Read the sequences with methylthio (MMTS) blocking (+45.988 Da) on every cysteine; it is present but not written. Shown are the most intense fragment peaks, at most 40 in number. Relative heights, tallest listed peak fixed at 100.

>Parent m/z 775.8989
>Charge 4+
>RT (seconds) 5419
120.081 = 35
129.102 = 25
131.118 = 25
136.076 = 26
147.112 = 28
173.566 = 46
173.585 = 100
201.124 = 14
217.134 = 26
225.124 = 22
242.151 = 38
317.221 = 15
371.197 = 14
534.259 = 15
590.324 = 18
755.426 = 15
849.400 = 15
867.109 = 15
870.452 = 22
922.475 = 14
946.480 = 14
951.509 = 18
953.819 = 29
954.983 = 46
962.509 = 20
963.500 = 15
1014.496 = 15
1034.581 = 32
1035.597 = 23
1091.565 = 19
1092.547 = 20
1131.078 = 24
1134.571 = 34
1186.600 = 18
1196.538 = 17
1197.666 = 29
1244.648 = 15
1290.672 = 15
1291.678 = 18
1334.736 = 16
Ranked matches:
#1 IQPFQNLTLHPACSGLHYSLQLFEGLK 0.90
Mass error: -0.3 ppm
Matched intensity: 40%
Ions assigned: y1 = 147.112 | y3 = 317.221 | y9 = 1034.581 | y10 = 1197.666 | y11 = 1334.736 | y17(2+) = 954.983 | y25(3+) = 953.819 | b2 = 242.151 | y1-H2O = 129.102 | y10-H2O(2+) = 590.324 | y17-NH3(2+) = 946.480 | y18-H2O(2+) = 1014.496 | b2-NH3 = 225.124 | imm F = 120.081 | imm Y = 136.076

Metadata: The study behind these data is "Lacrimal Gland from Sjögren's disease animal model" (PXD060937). Taxon: Mus musculus. Lacrimal glands lysed in 8 M urea buffer, sonicated; 200 µg protein digested with trypsin/Lys-C on S-Trap; nanoLC (C18, 120 min gradient) on Orbitrap Fusion, DDA top-20 HCD, label-free quantitation. Sample conditions: material: lacrimal gland; strain: BALB/c; health: healthy control; time: 38 weeks of age; extract: urea lysate, S-Trap tryptic digest. The protease here was trypsin. The spectra come from Orbitrap Fusion ETD, and fragmentation was by HCD.